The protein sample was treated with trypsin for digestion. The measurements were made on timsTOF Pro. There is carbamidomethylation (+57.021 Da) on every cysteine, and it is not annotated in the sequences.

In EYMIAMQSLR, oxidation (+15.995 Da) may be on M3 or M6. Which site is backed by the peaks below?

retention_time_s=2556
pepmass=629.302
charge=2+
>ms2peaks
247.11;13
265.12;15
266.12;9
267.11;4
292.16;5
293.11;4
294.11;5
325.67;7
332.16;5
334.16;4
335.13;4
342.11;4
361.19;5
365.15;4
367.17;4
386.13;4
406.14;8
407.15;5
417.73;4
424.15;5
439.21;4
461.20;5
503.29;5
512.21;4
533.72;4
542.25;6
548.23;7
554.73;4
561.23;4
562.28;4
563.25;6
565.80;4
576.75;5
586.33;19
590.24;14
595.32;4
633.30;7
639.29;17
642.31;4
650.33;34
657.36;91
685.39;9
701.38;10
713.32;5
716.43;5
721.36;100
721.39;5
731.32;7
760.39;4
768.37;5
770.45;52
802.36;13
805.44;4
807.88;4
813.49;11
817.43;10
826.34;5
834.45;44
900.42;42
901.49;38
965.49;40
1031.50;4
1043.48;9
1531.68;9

The modification sits at M6, so the peptide is EYMIAM[Oxidation]QSLR. The evidence from y5 at 650.33, y6 at 721.36 and y7 at 834.45 fits M6 and not M3.

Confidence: 99%
Ion assignments:
m/z 503.29: y4
m/z 650.33: y5
m/z 325.67: y5²⁺
m/z 721.36: y6
m/z 361.19: y6²⁺
m/z 834.45: y7
m/z 417.73: y7²⁺
m/z 965.49: y8
m/z 293.11: b2
m/z 424.15: b3
m/z 586.33: y5-CH4SO
m/z 633.30: y5-NH3
m/z 657.36: y6-CH4SO
m/z 770.45: y7-CH4SO
m/z 901.49: y8-CH4SO
m/z 406.14: b3-H2O
m/z 265.12: a2